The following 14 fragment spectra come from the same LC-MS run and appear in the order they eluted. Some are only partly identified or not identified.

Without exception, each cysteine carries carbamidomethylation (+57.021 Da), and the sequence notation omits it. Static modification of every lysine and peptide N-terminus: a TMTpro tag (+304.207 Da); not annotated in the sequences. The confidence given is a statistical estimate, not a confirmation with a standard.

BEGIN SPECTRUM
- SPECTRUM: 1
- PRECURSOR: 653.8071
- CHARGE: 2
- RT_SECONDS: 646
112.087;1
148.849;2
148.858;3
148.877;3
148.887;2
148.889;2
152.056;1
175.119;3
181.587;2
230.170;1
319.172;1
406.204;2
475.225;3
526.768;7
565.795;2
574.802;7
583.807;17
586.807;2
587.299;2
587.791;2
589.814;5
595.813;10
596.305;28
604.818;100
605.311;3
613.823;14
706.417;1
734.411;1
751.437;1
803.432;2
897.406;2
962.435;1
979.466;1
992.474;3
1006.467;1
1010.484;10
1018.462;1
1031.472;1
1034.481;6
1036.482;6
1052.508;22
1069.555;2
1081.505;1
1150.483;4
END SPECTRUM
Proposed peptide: GSRES(ph)SGSR
Posterior probability: 95%
Theoretical neutral mass: 1305.5999 Da
Bond coverage: 4 of 8
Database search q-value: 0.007
Annotated peaks: immonium R-NH3 (112.087), y1+ (175.119), y3+ (319.172), y4+ (406.204), y5-H3PO4+ (475.225), precursor-H3PO4++ (604.818), a4+ (706.417), b4+ (734.411), b5-H3PO4+ (803.432)

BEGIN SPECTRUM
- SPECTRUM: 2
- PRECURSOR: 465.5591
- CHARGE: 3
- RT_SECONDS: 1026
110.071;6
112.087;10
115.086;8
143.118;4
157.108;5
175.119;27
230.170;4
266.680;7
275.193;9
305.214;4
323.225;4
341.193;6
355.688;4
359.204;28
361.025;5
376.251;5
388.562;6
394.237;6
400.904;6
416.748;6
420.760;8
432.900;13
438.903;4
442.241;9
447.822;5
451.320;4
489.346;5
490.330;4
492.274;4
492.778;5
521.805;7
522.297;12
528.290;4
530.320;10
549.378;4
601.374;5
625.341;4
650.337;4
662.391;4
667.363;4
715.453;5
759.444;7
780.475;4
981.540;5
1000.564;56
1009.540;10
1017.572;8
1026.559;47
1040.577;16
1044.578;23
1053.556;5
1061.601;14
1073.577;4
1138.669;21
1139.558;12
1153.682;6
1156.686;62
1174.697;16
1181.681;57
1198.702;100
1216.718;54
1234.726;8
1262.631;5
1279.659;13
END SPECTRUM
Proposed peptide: ARS(ph)RT(ph)PSR
Posterior probability: 85%
Theoretical neutral mass: 1393.6553 Da
Bond coverage: 4 of 7
Annotated peaks: immonium R-NH3 (112.087), y1-H2O+ (157.108), y1+ (175.119), b2++ (266.680), whole tag (305.214), y3-H2O+ (341.193), y3+ (359.204), b1+ (376.251), precursor-H3PO4+++ (432.900), y4-H3PO4+ (442.241), b3-H3PO4+ (601.374)

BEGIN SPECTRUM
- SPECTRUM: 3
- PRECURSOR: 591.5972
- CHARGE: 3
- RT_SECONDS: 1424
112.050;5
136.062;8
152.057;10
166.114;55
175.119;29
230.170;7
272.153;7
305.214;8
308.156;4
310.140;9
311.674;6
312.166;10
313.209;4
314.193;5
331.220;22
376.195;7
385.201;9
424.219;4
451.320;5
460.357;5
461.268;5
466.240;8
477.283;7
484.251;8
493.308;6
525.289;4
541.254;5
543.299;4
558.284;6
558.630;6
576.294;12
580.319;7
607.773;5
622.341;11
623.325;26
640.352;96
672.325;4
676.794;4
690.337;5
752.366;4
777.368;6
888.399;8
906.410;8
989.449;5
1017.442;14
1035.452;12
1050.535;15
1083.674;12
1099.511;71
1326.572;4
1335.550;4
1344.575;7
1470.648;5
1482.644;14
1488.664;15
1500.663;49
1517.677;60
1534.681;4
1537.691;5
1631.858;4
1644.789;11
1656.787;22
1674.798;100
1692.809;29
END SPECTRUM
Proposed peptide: SS(ph)DGGSEEPPDRR
Posterior probability: 55%
Also possible: S(ph)SDGGSEEPPDRR (prob. 45%)
Annotated peaks for the first candidate: y2++ (166.114), y1+ (175.119), y4++ (272.153), whole tag (305.214), int(PPD) (310.140), y5-H2O++ (311.674), y5-NH3++ (312.166), y2-H2O+ (313.209), y2-NH3+ (314.193), y2+ (331.220), y6-H2O++ (376.195), y6++ (385.201), b2-H3PO4+ (461.268), int(PPDR) (466.240), y4-H2O+ (525.289), y10-H2O++ (541.254), y4+ (543.299), b3-H3PO4+ (576.294), y11++ (607.773), y5-H2O+ (622.341), y5-NH3+ (623.325), y5+ (640.352), b5-H3PO4+ (690.337), y6-NH3+ (752.366), b6-H3PO4+ (777.368), b7-H3PO4+ (906.410), b8-H3PO4+ (1035.452), y10+ (1099.511), b11-H3PO4+ (1344.575)

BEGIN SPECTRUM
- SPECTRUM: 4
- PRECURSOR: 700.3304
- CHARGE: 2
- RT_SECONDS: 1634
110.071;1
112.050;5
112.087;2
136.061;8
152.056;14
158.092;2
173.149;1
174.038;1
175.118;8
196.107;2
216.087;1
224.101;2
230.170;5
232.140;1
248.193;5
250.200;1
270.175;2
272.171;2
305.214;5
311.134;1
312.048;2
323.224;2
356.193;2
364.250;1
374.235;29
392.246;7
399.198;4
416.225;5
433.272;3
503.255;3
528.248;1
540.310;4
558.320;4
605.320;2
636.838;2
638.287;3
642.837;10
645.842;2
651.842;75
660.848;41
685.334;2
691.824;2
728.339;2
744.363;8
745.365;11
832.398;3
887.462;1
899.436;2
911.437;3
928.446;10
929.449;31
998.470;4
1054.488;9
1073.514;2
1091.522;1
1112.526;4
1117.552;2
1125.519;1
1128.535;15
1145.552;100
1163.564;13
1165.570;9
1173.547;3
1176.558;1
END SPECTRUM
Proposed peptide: S(ph)PSPGSSPSGR
Posterior probability: 85%
Theoretical neutral mass: 1398.6465 Da
Bond coverage: 6 of 10
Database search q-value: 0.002
Annotated peaks: immonium R-NH3 (112.087), y1-NH3+ (158.092), y1+ (175.118), y2+ (232.140), whole tag (305.214), y4-NH3+ (399.198), y4+ (416.225), y5+ (503.255), b3-H3PO4+ (558.320), b3-H2O+ (638.287), y8+ (744.363), y10+ (928.446)

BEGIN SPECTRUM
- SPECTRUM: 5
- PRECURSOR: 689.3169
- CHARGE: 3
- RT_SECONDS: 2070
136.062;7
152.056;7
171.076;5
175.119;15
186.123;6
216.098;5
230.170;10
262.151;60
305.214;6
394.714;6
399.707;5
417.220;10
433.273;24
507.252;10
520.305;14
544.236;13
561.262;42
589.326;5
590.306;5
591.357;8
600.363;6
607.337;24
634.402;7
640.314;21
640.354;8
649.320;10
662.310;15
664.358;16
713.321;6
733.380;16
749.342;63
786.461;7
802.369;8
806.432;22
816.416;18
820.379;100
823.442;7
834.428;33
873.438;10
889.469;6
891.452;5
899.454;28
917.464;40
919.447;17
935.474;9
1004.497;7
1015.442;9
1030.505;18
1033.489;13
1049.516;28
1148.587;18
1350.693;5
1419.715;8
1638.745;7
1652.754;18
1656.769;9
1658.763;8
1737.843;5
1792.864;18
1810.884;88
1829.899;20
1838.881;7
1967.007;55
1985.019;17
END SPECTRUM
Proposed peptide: QSSGS(ph)TTNVASTPSDSR
Posterior probability: 90%
Also possible: QSSGST(ph)TNVASTPSDSR (prob. 5%)
Theoretical neutral mass: 2064.9286 Da
Bond coverage: 12 of 16
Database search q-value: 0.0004
Annotated peaks for the first candidate: y1+ (175.119), int(TN) (216.098), y2+ (262.151), whole tag (305.214), b1+ (433.273), b2+ (520.305), y5-NH3+ (544.236), y5+ (561.262), b3-H2O+ (589.326), b3-NH3+ (590.306), b3+ (607.337), y6+ (662.310), b4+ (664.358), b5-H3PO4+ (733.380), y7+ (749.342), y8-H2O+ (802.369), y8+ (820.379), b6-H3PO4+ (834.428), y9+ (919.447), b7-H3PO4+ (935.474), b7-H2O+ (1015.442), y10+ (1033.489), b8-H3PO4+ (1049.516), b9-H3PO4+ (1148.587)

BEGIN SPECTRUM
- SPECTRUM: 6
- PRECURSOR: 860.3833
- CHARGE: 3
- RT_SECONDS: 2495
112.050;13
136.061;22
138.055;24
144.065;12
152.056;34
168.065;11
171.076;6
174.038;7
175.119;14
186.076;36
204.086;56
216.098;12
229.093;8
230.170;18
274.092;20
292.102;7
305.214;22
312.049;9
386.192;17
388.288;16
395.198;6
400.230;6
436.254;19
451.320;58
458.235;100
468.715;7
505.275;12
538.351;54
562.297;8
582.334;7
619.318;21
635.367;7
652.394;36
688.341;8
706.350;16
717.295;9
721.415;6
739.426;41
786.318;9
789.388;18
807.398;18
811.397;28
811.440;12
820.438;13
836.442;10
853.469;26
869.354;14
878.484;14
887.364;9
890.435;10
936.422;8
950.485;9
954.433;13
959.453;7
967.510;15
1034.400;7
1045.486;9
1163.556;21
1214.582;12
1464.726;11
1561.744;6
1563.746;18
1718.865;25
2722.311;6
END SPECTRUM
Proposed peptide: MS(ph)GGSTM(ox)SSGGGNTNNSNSK
Posterior probability: 99%
Theoretical neutral mass: 2578.1286 Da
Bond coverage: 8 of 19
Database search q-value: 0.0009
Annotated peaks: int(GGN) (229.093), whole tag (305.214), b1+ (436.254), y1+ (451.320), b2-H3PO4+ (505.275), y2+ (538.351), b3-H3PO4+ (562.297), b4-H3PO4+ (619.318), y3-NH3+ (635.367), y3+ (652.394), b5-H3PO4+ (706.350), b4+ (717.295), y4-H2O+ (721.415), y4+ (739.426), b5-H2O+ (786.318), b6-H3PO4+ (807.398), y5-NH3+ (836.442), y5+ (853.469), b6-H2O+ (887.364), y6-NH3+ (950.485), b7-H3PO4+ (954.433), y6+ (967.510), b7-H2O+ (1034.400)

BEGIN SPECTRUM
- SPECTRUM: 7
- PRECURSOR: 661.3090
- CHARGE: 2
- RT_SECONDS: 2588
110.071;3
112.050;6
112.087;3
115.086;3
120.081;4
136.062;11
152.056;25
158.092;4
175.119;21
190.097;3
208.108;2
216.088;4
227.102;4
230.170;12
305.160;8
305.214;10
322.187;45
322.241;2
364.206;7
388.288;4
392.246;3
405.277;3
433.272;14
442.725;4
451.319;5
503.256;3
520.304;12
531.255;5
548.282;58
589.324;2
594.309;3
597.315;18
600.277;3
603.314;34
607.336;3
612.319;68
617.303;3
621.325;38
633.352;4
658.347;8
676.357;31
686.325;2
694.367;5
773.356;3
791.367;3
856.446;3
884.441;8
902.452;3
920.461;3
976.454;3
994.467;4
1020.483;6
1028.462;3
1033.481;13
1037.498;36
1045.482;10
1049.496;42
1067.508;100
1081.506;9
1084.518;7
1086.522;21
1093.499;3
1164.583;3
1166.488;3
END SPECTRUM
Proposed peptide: QSSS(ph)PEFR
Posterior probability: 98%
Theoretical neutral mass: 1320.6036 Da
Bond coverage: 6 of 7
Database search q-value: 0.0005
Annotated peaks: immonium R-NH3 (112.087), immonium F (120.081), y1-NH3+ (158.092), y1+ (175.119), y2-NH3+ (305.160), whole tag (305.214), y2+ (322.187), a1+ (405.277), b1+ (433.272), b2+ (520.304), y4-NH3+ (531.255), y4+ (548.282), b3-H2O+ (589.324), b3+ (607.336), precursor-H3PO4++ (612.319), y5-H3PO4+ (617.303), b4-H3PO4+ (676.357), y7-H3PO4+ (791.367), b6-H3PO4+ (902.452)

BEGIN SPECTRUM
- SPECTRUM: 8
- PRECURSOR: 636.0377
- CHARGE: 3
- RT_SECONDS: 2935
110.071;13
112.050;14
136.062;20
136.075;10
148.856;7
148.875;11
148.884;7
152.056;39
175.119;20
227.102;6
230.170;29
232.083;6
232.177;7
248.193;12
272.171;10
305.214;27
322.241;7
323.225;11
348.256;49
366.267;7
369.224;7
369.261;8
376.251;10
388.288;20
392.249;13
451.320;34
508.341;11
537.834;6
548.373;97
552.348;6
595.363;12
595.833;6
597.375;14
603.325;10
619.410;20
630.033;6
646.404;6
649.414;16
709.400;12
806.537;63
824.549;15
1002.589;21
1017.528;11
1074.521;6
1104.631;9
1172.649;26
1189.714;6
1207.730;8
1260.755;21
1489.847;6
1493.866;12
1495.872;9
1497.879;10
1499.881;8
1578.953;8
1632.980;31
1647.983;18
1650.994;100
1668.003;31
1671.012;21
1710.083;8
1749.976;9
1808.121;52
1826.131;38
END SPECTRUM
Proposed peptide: KS(ph)PGTQAPK
Posterior probability: 80%
Also possible: KSPGT(ph)QAPK (prob. 20%)
Annotated peaks for the first candidate: whole tag (305.214), b1++ (369.261), y1+ (451.320), y2+ (548.373), b6-H3PO4++ (595.363), y3+ (619.410), precursor-H2O+++ (630.033), b2-H3PO4+ (806.537), y7+ (1002.589), b6-H3PO4+ (1189.714), b7-H3PO4+ (1260.755)

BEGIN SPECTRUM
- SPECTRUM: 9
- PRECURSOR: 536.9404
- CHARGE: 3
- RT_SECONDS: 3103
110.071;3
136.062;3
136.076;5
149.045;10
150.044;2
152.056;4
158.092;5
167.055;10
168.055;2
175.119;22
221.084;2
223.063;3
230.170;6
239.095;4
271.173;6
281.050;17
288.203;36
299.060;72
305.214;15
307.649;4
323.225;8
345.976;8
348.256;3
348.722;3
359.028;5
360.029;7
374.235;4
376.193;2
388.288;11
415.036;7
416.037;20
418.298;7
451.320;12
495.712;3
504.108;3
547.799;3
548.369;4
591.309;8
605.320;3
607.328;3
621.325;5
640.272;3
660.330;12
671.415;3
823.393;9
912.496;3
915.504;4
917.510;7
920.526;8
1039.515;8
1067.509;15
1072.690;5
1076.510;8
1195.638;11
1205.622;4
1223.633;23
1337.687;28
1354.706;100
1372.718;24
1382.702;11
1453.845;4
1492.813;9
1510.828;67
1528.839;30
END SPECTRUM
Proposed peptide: INRYS(ph)SSEIR
Posterior probability: 95%
Theoretical neutral mass: 1607.7993 Da
Bond coverage: 4 of 9
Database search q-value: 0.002
Annotated peaks: immonium Y (136.076), y1-NH3+ (158.092), y1+ (175.119), y2-NH3+ (271.173), y2+ (288.203), whole tag (305.214), b1+ (418.298), b7-H3PO4++ (547.799), y5+ (591.309), y6-H3PO4+ (660.330), b3-NH3+ (671.415), y7-H3PO4+ (823.393), b5-H3PO4+ (920.526), b8-H3PO4+ (1223.633)

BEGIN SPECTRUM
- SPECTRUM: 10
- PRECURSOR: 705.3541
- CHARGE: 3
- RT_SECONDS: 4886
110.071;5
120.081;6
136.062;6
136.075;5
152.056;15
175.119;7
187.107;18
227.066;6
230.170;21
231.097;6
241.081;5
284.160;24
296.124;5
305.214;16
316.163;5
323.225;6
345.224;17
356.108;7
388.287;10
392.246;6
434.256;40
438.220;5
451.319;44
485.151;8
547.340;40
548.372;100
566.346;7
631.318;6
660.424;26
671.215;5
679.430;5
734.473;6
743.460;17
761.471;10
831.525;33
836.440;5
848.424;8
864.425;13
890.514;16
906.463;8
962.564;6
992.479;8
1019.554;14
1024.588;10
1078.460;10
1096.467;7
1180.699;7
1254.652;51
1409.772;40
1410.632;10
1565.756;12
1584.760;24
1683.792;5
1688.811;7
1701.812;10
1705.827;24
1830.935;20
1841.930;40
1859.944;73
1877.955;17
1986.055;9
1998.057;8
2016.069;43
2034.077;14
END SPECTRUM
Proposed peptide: ES(ph)SMDRPTFLDK
Posterior probability: 50%
Also possible: ESS(ph)MDRPTFLDK (prob. 40%)
Annotated peaks for the first candidate: immonium F (120.081), whole tag (305.214), b1+ (434.256), y1+ (451.319), y2+ (566.346), y3+ (679.430), b6-H3PO4+ (992.479), y7+ (1180.699), b11-H3PO4+ (1565.756)

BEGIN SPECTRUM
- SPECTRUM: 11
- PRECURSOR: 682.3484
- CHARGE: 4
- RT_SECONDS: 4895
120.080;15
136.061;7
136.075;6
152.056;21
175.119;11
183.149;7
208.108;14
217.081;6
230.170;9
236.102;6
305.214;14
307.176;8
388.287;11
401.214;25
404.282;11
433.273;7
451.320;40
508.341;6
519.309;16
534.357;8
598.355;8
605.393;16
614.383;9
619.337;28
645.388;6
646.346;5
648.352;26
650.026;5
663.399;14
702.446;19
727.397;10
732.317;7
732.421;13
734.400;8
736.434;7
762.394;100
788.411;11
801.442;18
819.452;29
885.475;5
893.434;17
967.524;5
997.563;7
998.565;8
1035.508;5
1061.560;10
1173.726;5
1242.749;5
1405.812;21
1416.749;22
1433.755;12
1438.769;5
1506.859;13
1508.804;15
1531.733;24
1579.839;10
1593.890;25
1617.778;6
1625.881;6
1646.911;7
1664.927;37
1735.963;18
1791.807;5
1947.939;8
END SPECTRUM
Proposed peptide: VDENMAASTYS(ph)LNKIPER
Posterior probability: 98%
Theoretical neutral mass: 2725.3643 Da
Bond coverage: 9 of 17
Annotated peaks: immonium Y (136.075), y1+ (175.119), whole tag (305.214), y3+ (401.214), b1+ (404.282), b2+ (519.309), b3+ (648.352), a4+ (734.400), b4+ (762.394), b5+ (893.434), b7+ (1035.508), y7+ (1173.726), y8-H3PO4+ (1242.749), y9-H3PO4+ (1405.812), y10-H3PO4+ (1506.859), y11-H3PO4+ (1593.890), y12-H3PO4+ (1664.927), y13-H3PO4+ (1735.963), y14-NH3+ (1947.939)

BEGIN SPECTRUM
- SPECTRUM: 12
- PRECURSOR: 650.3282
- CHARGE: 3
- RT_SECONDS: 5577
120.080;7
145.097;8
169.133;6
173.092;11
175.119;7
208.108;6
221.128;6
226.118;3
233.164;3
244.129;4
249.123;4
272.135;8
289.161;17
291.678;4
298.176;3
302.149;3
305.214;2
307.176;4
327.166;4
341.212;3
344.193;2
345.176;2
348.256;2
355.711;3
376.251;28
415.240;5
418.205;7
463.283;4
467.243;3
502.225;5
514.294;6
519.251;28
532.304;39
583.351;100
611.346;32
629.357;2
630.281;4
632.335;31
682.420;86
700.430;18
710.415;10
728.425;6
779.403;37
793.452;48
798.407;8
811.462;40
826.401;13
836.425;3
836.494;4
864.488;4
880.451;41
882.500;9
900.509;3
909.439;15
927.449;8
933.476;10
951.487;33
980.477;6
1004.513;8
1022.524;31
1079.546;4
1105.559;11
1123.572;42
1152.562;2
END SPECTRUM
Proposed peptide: ASS(ph)PVTAATFITENR
Posterior probability: 98%
Theoretical neutral mass: 1947.9628 Da
Bond coverage: 13 of 14
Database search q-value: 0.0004
Annotated peaks: immonium F (120.080), int(TA-CO) (145.097), int(TA) (173.092), y1+ (175.119), int(TF-CO) (221.128), int(TAA-H2O) (226.118), int(TAA) (244.129), int(TF) (249.123), y2-NH3+ (272.135), y2+ (289.161), int(PVT) (298.176), whole tag (305.214), int(TAAT) (345.176), a1+ (348.256), b1+ (376.251), y3+ (418.205), b2+ (463.283), y8-H2O++ (467.243), y4-NH3+ (502.225), y4+ (519.251), b3-H3PO4+ (532.304), b4-H3PO4+ (629.357), b3+ (630.281), y5+ (632.335), b5-H3PO4+ (728.425), y6+ (779.403), a5+ (798.407), b5+ (826.401), y7+ (880.451), b7-H3PO4+ (900.509), b6-H2O+ (909.439), b6+ (927.449), y8-H2O+ (933.476), y8+ (951.487), b7-H2O+ (980.477), y9-H2O+ (1004.513), y9+ (1022.524), y10-H2O+ (1105.559), y10+ (1123.572), b9-H2O+ (1152.562)

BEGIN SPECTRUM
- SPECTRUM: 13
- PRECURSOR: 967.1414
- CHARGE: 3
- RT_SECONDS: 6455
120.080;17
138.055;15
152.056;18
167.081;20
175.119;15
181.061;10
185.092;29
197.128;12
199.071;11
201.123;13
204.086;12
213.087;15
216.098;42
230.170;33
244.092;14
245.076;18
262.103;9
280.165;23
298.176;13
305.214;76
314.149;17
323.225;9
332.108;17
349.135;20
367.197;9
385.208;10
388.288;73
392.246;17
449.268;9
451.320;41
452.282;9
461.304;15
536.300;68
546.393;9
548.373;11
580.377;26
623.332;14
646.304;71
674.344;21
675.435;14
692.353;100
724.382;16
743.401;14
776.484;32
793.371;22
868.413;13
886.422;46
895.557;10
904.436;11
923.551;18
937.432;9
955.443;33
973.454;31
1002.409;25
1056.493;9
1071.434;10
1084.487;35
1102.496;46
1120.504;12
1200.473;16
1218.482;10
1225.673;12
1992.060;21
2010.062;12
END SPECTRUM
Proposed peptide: SGSSS(ph)PDSEITELKFPSISQD
Posterior probability: 98%
Theoretical neutral mass: 2898.4033 Da
Bond coverage: 11 of 20
Annotated peaks: immonium F (120.080), y2-H2O+ (244.092), y2-NH3+ (245.076), y2+ (262.103), int(PSI-H2O) (280.165), int(PSI) (298.176), whole tag (305.214), y3-NH3+ (332.108), y3+ (349.135), int(PSIS) (385.208), b1+ (392.246), b2+ (449.268), b3+ (536.300), b4+ (623.332), y6+ (646.304), int(ELK) (675.435), b5-H3PO4+ (692.353), int(TELK) (776.484), y7+ (793.371), b7-H3PO4+ (904.436), b7+ (1002.409), b8-H2O+ (1071.434), b9-H3PO4+ (1120.504), b9-H2O+ (1200.473), b9+ (1218.482), y8+ (1225.673)

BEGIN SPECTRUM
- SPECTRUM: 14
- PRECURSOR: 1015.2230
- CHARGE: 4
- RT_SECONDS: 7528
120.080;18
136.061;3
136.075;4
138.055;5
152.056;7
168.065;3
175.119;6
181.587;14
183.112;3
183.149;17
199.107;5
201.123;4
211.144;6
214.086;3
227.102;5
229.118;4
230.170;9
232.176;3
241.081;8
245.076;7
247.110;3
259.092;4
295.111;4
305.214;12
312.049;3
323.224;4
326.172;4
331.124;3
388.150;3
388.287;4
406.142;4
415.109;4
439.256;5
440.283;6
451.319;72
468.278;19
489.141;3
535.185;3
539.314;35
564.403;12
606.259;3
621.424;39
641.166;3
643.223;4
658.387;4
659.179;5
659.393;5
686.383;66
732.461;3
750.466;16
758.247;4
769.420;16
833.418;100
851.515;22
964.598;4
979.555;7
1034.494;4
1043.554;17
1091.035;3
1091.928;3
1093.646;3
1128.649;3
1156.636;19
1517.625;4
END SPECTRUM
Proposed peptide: YAFM(ox)PLIDDSDDEVEEFM(ox)VTS(ph)ENLTEGIK
Posterior probability: 35%
Also possible: YAFM(ox)PLIDDS(ph)DDEVEEFM(ox)VTSENLTEGIK (prob. 35%); YAFM(ox)PLIDDSDDEVEEFM(ox)VT(ph)SENLTEGIK (prob. 20%)
Annotated peaks for the first candidate: immonium F (120.080), immonium Y (136.075), int(VT-H2O) (183.112), int(PL-CO) (183.149), int(VT) (201.123), int(PL) (211.144), int(ID) (229.118), int(EE-H2O) (241.081), int(DE) (245.076), int(M(ox)V) (247.110), int(EE) (259.092), int(FM(ox)) (295.111), whole tag (305.214), int(PLID) (439.256), a1+ (440.283), y1+ (451.319), b1+ (468.278), b2+ (539.314), y2+ (564.403), y3+ (621.424), a3+ (658.387), b3+ (686.383), y4-H2O+ (732.461), y4+ (750.466), b4-CH4SO+ (769.420), b4+ (833.418), y5+ (851.515), y6+ (964.598), b6-CH4SO+ (979.555), b6+ (1043.554), a7+ (1128.649), b7+ (1156.636)

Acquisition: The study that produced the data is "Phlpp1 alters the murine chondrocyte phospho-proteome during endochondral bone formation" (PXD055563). Species sampled: Mus musculus. Sample details: material: chondrocytes; extract: phosphopeptide enriched (Fe-NTA); fraction: 07. Proteins were cut into peptides with trypsin. Instrument | Orbitrap Fusion Lumos.